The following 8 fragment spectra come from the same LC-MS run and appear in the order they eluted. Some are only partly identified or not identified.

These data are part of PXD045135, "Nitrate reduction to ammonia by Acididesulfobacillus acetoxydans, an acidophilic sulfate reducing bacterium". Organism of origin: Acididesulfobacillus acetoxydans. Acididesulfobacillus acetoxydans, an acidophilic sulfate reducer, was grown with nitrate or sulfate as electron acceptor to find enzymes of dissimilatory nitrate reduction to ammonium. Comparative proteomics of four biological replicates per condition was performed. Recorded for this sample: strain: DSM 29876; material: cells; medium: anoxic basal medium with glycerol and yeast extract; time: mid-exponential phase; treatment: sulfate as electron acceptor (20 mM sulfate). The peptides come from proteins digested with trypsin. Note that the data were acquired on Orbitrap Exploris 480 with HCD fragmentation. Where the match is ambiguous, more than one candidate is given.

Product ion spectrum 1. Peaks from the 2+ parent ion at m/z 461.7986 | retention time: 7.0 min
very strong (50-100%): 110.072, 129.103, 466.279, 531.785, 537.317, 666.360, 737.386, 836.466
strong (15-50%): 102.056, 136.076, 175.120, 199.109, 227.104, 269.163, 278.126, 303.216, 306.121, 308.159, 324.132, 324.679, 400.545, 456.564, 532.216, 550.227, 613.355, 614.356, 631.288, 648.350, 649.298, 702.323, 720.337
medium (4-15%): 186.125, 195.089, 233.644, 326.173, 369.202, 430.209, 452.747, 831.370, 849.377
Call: GKGLAVLHK
Probability: 60%
Alternative assignments: none
Matched peaks: H immonium (110.072); y1-H2O+ (129.103); b2+ (186.125)
Probable co-eluting peptide: EGHPEVAEAYKR [z=3] - y1+ (175.120); y2+ (303.216); b3+ (324.132); y3+ (466.279); y4+ (537.317); b5+ (550.227); b6+ (649.298); y5+ (666.360); y7+ (836.466); b8+ (849.377)

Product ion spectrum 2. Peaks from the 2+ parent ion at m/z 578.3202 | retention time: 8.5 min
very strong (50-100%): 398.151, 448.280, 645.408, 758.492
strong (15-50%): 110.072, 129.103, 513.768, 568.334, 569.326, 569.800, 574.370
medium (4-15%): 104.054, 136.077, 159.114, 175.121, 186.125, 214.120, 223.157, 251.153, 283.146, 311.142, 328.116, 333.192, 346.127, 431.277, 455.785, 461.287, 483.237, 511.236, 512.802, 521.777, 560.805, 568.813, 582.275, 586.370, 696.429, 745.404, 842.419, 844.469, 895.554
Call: MEHIALKGTR
Probability: 99%
Alternative assignments: none
PTMs: none; Calculated monoisotopic mass: 1154.6230 Da; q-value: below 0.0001; Order not fixed by the main ion series: G8-T9
Matched peaks: M immonium (104.054); H immonium (110.072); y1+ (175.121); internal-KG (186.125); internal-HI-CO (223.157); internal-HI (251.153); y3+ (333.192); b3+ (398.151); y8++ (448.280); y4+ (461.287); b4+ (511.236); y9++ (512.802); y5+ (574.370); b5+ (582.275); y6+ (645.408); y7+ (758.492); y8+ (895.554)

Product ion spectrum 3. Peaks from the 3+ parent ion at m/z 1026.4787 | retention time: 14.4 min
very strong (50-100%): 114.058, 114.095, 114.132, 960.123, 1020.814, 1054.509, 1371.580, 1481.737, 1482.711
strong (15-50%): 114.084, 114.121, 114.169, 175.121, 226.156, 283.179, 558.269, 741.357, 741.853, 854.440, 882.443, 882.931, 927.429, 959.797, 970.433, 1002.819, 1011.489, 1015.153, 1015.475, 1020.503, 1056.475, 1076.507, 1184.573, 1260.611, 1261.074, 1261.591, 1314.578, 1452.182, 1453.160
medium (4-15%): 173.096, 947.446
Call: AEGSGRPAEDGESAGPKPAEKESGFNAFER
Probability: 90%
Alternative assignments: none
PTMs: none; Calculated monoisotopic mass: 3076.4122 Da; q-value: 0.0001; Order not fixed by the main ion series: A1-E2, G3-R6, P7-D10, G11-A14, P16-K17, P18-A19, S23-E29
Matched peaks: a2+ (173.096); y1+ (175.121); internal-GPK (283.179); b6+ (558.269); y13++ (741.357); y13++ isotope (741.853); y16++ (882.443); b19++ (882.931); y8+ (927.429); b20++ (947.446); y28+++ (959.797); y28+++ isotope (960.123); b10+ (970.433); b21++ (1011.489); prec-NH3+++ (1020.814); y20++ (1054.509); y9+ (1056.475); y10+ (1184.573); y24++ (1260.611); b14+ (1314.578); b15+ (1371.580); b29++ (1452.182); y13+ (1481.737)

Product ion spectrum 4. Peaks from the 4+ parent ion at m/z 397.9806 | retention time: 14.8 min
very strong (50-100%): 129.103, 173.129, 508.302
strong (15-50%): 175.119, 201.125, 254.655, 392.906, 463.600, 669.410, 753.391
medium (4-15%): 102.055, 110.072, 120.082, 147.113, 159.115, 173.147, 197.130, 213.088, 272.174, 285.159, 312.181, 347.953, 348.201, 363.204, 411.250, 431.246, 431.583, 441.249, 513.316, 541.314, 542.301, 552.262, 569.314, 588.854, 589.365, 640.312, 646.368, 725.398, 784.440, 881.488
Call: SLPDVRDGLKPVHR
Probability: 99%
Alternative assignments: none
PTMs: none; Calculated monoisotopic mass: 1587.8845 Da; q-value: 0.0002; Order not fixed by the main ion series: S1-L2, V5-K10
Matched peaks: H immonium (110.072); a2+ (173.129); y1+ (175.119); internal-PV (197.130); b2+ (201.125); internal-PD (213.088); y4++ (254.655); y2+ (312.181); y12++++ (347.953); y12++++ isotope (348.201); y10+++ (392.906); y3+ (411.250); y11+++ (431.246); y11+++ isotope (431.583); y12+++ (463.600); y4+ (508.302); b10++ (541.314); y10++ (588.854); internal-PDVRDG (640.312); y11++ (646.368)

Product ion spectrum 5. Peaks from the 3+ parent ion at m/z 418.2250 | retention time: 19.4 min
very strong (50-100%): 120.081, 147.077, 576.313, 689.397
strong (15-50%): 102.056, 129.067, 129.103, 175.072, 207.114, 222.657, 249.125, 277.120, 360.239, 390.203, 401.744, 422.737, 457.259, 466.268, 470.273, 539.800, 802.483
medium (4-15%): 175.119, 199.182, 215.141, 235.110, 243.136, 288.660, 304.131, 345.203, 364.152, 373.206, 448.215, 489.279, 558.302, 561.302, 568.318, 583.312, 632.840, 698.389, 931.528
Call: SSFELLSEGRK
Probability: 99%
Alternative assignments: none
PTMs: none; Calculated monoisotopic mass: 1251.6459 Da; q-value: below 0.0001; Order not fixed by the main ion series: G9-K11
Matched peaks: E immonium (102.056); F immonium (120.081); y1-H2O+ (129.103); a2+ (147.077); b2+ (175.072); internal-SF-CO (207.114); internal-EL-CO (215.141); internal-SF (235.110); internal-EL (243.136); internal-FE-CO (249.125); internal-FE (277.120); y5++ (288.660); b3-H2O+ (304.131); y6++ (345.203); y3+ (360.239); internal-SFE (364.152); internal-FEL (390.203); y7++ (401.744); y8-H2O++ (457.259); y8++ (466.268); y4+ (489.279); y9++ (539.800); y5-H2O+ (558.302); y5+ (576.313); y10++ (583.312); y6+ (689.397); y7+ (802.483); y8+ (931.528)

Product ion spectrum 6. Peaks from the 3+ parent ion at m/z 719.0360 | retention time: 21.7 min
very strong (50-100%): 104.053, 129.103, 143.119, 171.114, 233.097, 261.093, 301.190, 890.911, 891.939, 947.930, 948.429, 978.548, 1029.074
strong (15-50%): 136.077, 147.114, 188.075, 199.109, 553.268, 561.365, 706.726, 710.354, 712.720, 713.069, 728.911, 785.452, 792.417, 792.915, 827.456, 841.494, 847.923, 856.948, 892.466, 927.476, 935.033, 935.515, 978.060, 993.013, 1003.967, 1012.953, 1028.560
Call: AVMAAQGSVLTNKYAEGYPGK
Probability: 90%
Alternative assignments: none
PTMs: none; Calculated monoisotopic mass: 2154.0779 Da; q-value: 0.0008; Order not fixed by the main ion series: A1-V2, A5-Q6, G7-Y18, P19-G20
Matched peaks: M immonium (104.053); y1-H2O+ (129.103); Y immonium (136.077); a2+ (143.119); y1+ (147.114); b2+ (171.114); y3+ (301.190); y15++ (792.417); y15++ isotope (792.915); y16-NH3++ (847.923); y17++ (891.939); y18++ (927.476); y19++ (993.013)

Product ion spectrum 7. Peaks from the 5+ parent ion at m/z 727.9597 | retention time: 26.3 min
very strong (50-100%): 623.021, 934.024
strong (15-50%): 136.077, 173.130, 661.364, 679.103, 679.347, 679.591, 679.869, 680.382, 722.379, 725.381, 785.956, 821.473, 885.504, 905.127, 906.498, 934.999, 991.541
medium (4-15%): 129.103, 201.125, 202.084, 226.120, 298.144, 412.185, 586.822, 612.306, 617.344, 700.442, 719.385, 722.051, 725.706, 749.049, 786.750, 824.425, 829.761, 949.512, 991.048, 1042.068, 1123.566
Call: NSAALESYSPEELAEM[Oxidation]SPQDAERLGIKDGERVK
Probability: 60%
Alternative assignments: none
Matched peaks: y1-H2O+ (129.103); Y immonium (136.077); b2+ (202.084); y19+++ (725.381); y20+++ (749.049); y21+++ (786.750); y22+++ (829.761); y24+++ (905.127); y17++ (949.512)

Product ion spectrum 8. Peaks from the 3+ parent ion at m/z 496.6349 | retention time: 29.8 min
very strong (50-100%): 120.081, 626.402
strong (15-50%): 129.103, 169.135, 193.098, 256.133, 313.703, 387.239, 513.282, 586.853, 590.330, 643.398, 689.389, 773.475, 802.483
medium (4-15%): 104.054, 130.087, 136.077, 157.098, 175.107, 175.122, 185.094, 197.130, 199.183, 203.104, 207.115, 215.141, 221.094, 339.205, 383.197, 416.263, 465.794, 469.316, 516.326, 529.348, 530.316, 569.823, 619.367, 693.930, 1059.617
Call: TTLLEKLVSEAKR
Probability: 99%
Alternative assignments: none
PTMs: none; Calculated monoisotopic mass: 1486.8719 Da; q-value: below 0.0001; Order not fixed by the main ion series: S9-K12
Matched peaks: a2+ (175.107); y1+ (175.122); b2-H2O+ (185.094); b2+ (203.104); y8++ (465.794); y9++ (530.316); y10++ (586.853); y5+ (590.330); y11++ (643.398); y6+ (689.389); y12++ (693.930); y7+ (802.483); y9+ (1059.617)
Probable co-eluting peptide: GYFPLQLR [z=2] - b2+ (221.094); y3+ (416.263); y4+ (529.348); y5+ (626.402); y6+ (773.475)